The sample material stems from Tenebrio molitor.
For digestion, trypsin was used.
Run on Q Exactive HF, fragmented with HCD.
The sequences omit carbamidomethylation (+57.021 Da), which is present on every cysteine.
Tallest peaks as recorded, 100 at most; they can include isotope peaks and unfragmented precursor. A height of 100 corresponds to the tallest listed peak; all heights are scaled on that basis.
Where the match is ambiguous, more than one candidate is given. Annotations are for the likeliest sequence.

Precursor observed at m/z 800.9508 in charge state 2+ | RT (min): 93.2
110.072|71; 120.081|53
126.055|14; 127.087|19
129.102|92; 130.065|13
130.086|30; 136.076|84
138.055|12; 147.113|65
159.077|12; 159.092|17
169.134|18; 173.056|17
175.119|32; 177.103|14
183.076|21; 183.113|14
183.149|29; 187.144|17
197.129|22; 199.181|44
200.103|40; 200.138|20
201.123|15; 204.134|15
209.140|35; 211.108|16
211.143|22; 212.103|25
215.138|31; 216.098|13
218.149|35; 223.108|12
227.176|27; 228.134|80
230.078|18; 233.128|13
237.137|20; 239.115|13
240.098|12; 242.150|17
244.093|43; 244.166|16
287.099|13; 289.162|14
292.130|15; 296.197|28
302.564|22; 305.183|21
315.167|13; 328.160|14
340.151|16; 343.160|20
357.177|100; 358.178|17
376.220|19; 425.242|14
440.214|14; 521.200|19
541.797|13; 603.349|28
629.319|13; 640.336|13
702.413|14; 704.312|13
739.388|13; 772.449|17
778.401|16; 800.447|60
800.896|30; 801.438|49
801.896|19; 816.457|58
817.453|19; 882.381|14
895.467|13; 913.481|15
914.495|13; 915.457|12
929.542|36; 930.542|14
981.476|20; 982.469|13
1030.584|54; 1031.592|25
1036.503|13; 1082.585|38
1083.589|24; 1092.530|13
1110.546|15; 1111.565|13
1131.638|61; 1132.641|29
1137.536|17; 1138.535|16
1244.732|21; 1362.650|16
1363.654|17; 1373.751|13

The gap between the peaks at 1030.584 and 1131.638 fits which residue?
gap=101.054; residue=threonine (T); residue mass=101.048

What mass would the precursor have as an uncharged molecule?
Taking the proton mass 1.00728 off the m/z and then multiplying by 2 gives 1599.887 Da.

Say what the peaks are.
[(147.113, "y1+ +K"), (218.149, "y2+ +A"), (305.183, "y3+ +S"), (376.220, "y4+ +A"), (603.349, "y6+ +NL"), (702.413, "y7+ +V"), (816.457, "y8+ +N"), (929.542, "y9+ +I"), (1030.584, "y10+ +T"), (1131.638, "y11+ +T"), (1244.732, "y12+ +L"), (1373.751, "y13+ +E"), (228.134, "b2+ +IN"), (357.177, "b3+ +E"), (129.102, "y1-H2O+"), (130.086, "y1-NH3+"), (201.123, "y2-NH3+"), (211.108, "b2-NH3+"), (340.151, "b3-NH3+"), (200.138, "a2+"), (328.160, "int NVN"), (358.178, "b3+ isotope"), (930.542, "y9+ isotope"), (1031.592, "y10+ isotope"), (1132.641, "y11+ isotope")]

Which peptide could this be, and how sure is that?
1) INELTTINVNLASAK (confidence 99%)

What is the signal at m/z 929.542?
m/z 929.542, ion y9+, the last 9 residues (INVNLASAK), charge 1+.